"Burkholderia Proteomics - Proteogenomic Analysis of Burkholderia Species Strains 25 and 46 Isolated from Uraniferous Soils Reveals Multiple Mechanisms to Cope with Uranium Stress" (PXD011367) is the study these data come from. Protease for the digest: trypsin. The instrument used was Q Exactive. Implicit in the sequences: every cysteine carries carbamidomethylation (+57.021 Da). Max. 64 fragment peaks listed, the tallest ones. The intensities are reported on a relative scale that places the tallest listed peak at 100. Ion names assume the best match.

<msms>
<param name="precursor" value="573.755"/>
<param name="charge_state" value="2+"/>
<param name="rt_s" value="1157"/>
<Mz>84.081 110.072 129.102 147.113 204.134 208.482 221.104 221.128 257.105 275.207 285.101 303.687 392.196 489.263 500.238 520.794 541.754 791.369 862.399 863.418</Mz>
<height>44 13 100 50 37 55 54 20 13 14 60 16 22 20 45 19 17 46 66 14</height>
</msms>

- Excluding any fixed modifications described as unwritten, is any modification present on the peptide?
  Yes, report oxidation on M1.

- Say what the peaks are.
  147.113 (y1 +K), 204.134 (y2 +G), 392.196 (y4 +GM), 791.369 (y8), 500.238 (y10²⁺ +HA), 285.101 (b2 +M(ox)H), 129.102 (y1-H2O), 221.104 (b2-CH4SO), 257.105 (a2), 541.754 (precursor-CH4SO²⁺), 84.081 (imm. K-NH3), 110.072 (imm. H)

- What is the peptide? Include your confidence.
  M(ox)HAGENVGMGK [99%]

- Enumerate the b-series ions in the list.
  b2.

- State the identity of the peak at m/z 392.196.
  The ion observed at m/z 392.196 is y4. It represents the last 4 residues (GMGK), charge 1+.

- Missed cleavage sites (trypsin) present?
  Count: 0.

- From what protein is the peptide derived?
  Large ribosomal subunit protein bL27 (rpmA, A0A102KDU5, Burkholderia ubonensis), residues 45 to 55.